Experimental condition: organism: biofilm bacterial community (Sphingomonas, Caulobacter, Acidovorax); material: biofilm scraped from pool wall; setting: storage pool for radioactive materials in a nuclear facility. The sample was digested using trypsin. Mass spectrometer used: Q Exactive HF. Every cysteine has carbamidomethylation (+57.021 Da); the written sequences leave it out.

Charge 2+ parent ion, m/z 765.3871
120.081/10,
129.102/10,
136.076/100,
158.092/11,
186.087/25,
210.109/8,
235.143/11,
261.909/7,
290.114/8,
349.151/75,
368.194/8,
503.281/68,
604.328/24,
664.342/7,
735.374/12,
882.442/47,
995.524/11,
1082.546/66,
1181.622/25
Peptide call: NAYVSIFMTPSTAK (prob. 0.99)
Modifications: none
Elemental formula: C69H108N16O21S
Mass error: +0.1 ppm
Explained intensity: 94%
Backbone bonds with an ion: 8 of 13
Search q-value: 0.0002
Measured neutral mass: 1528.760 Da
Order not fixed by the main ion series: N1-A2, P10-K14
Ions assigned:
120.08 → immonium F
129.10 → y1-H2O
136.08 → immonium Y
158.09 → a2
186.09 → b2
349.15 → b3
368.19 → y7++
503.28 → y5
604.33 → y6
664.34 → y12-NH3++
735.37 → y7
882.44 → y8
995.52 → y9
1082.55 → y10
1181.62 → y11